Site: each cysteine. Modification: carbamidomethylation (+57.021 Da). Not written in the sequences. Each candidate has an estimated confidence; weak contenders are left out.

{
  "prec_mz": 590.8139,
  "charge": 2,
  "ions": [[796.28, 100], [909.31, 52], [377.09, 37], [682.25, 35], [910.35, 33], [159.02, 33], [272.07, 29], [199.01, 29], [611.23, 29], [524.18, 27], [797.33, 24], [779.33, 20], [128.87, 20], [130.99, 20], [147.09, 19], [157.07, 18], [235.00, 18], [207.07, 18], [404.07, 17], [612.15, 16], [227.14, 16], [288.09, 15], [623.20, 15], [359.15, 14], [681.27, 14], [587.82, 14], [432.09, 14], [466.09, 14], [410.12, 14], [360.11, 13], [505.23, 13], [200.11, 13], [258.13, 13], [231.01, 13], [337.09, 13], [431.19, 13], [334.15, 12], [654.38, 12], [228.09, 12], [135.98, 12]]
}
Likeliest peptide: SAILNASFTEK
Reliability: confident
Formula: C52H85N13O18 | Theoretical neutral mass: 1179.6136 Da | Bonds covered: 8 of 10 | From protein: DUF262 domain-containing protein (Tery_0598, Q118N2) | Protein positions: 519-529 | Organism: Trichodesmium erythraeum | Measured neutral mass: 1179.613 Da | Order not fixed by the main ion series: S1-A2, T9-E10
Fragment assignments:
y7+	796.28
y8+	909.31
y3+	377.09
y6+	682.25
y8+ isotope	910.35
b2+	159.02
b3+	272.07
y5+	611.23
y4+	524.18
y7+ isotope	797.33
a2+	130.99
y1+	147.09
y3-H2O+	359.15

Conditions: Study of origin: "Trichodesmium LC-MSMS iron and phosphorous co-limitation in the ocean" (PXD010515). Species sampled: Trichodesmium erythraeum IMS101. Cleaved with trypsin. Instrument: Orbitrap Fusion. MS2 resolution: low (0.5 m/z tolerance).